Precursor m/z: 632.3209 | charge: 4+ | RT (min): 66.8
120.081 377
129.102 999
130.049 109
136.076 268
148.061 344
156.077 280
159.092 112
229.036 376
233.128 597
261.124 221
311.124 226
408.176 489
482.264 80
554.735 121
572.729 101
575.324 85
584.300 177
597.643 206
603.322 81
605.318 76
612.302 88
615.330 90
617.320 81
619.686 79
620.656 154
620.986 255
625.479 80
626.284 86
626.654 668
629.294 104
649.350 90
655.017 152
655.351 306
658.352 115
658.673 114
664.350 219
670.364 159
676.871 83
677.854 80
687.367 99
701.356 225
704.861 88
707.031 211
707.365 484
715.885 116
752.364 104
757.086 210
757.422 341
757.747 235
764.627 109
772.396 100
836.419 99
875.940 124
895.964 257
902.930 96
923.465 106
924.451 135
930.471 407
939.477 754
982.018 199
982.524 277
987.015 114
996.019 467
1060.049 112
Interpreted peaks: y1 +E at 148.061; y2 +Y at 311.124; y3 +P at 408.176; b6 at 584.300; b12(2+) at 676.871; b16(2+) at 895.964; b16(3+) at 597.643; b17(2+) +S at 939.477; b17(3+) at 626.654; b18(2+) +I at 996.019; b18(3+) at 664.350; b19(2+) +Q at 1060.049; b19(3+) at 707.031; y1-18 at 130.049; b17-18(2+) at 930.471; b18-18(2+) at 987.015; imm. Y at 136.076; imm. W at 159.092; b19(3+) M+1 at 707.365
Leading candidate: KGPSVDWGKIQRPPEDSIQPYE, 0.90
Formula: C113H172N30O36
Matched intensity: 41%
Observed mass: 2525.254 Da

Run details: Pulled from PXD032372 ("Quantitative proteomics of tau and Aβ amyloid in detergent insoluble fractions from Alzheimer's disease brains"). The origin of the sample is Homo sapiens. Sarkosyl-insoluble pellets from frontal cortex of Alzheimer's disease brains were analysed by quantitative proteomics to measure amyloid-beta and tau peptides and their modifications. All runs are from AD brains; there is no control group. For digestion, Lys-N was used. For these measurements the instrument was Orbitrap Eclipse and fragmentation was done by HCD.